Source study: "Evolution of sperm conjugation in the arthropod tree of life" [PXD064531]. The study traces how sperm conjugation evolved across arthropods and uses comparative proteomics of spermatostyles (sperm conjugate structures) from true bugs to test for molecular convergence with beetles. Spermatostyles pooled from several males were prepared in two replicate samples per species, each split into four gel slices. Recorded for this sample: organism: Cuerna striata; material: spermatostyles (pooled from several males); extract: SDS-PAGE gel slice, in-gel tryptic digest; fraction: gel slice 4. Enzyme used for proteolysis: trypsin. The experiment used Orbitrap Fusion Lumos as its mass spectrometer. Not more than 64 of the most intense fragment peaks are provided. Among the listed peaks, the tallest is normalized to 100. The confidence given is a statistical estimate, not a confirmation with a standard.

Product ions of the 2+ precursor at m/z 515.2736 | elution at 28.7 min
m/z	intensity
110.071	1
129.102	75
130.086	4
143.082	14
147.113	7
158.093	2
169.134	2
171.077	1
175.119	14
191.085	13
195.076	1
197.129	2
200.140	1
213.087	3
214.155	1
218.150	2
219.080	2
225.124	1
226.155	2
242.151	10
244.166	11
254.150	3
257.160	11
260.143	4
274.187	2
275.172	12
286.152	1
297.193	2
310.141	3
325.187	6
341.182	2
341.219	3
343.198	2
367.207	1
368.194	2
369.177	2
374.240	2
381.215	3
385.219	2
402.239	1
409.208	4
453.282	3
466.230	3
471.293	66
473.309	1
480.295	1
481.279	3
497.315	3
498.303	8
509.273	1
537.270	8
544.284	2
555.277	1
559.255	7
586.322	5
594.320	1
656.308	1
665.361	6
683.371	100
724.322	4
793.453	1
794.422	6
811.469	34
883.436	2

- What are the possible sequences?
  SMKPDPVGAK (99%)

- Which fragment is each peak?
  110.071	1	?
129.102	75	y1-H2O
130.086	4	y1-NH3
143.082	14	?
147.113	7	y1
158.093	2	?
169.134	2	int PV-CO
171.077	1	?
175.119	14	?
191.085	13	a2
195.076	1	?
197.129	2	int PV
200.140	1	y2-H2O
213.087	3	int PD
214.155	1	?
218.150	2	y2
219.080	2	b2
225.124	1	?
226.155	2	int KP
242.151	10	?
244.166	11	?
254.150	3	int PVG
257.160	11	y3-H2O
260.143	4	int MK
274.187	2	?
275.172	12	y3
286.152	1	?
297.193	2	?
310.141	3	int PDP
325.187	6	int PVGA
341.182	2	int KPD
341.219	3	?
343.198	2	?
367.207	1	?
368.194	2	?
369.177	2	int DPVG
374.240	2	y4
381.215	3	?
385.219	2	?
402.239	1	?
409.208	4	int PDPV
453.282	3	?
466.230	3	int PDPVG
471.293	66	y5
473.309	1	?
480.295	1	?
481.279	3	?
497.315	3	?
498.303	8	?
509.273	1	?
537.270	8	int PDPVGA
544.284	2	?
555.277	1	?
559.255	7	b5
586.322	5	y6
594.320	1	?
656.308	1	b6
665.361	6	y7-H2O
683.371	100	y7
724.322	4	?
793.453	1	y8-H2O
794.422	6	?
811.469	34	y8
883.436	2	b9

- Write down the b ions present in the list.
  b2, b5, b6 and b9.

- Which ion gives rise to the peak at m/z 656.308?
  The peak at m/z 656.308 is assigned to b6, which represents the first 6 residues (SMKPDP), charge 1+.

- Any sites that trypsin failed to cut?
  None present.